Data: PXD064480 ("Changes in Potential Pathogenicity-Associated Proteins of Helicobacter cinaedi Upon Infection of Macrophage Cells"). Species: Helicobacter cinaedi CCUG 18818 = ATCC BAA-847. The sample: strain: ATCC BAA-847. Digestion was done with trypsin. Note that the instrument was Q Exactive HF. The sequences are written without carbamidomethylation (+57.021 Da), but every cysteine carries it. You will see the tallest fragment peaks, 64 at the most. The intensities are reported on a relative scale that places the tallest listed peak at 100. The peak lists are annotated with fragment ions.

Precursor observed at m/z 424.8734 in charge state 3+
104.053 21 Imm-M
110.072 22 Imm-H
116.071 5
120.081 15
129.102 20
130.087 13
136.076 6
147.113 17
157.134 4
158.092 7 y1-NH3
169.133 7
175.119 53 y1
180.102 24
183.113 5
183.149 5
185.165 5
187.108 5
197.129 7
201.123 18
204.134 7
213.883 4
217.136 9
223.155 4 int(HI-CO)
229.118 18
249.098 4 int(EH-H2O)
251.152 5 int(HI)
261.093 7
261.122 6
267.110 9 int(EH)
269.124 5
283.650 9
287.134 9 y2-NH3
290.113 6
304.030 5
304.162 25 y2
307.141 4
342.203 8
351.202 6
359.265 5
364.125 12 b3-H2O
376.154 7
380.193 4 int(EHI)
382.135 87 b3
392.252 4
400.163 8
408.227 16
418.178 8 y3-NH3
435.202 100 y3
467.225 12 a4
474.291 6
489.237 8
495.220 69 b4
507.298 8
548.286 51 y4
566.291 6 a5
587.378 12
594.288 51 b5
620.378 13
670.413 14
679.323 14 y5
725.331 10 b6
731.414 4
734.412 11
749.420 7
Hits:
* DEHIVMIMER, near certain, 99%
Modifications: none
Molecular formula: C53H89N15O17S2
Theoretical neutral mass: 1271.6002 Da
Precursor mass error: -1.5 ppm
Share of listed intensity explained: 61%
Bonds covered: 7 of 9
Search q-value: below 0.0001
Protein: Group 3 truncated hemoglobin ctb (HCBAA847_1280, A0AAI8MMU9)
Measured neutral mass: 1271.598 Da
Order not fixed by the main ion series: D1-H3
Apparently also in the isolation window: IM[Oxidation]IDLVK, charge 2, m/z 424.25; its peaks: 147.113 y1 | 359.265 y3 | 474.291 y4 | 489.237 b4 | 587.378 y5 | 734.412 y6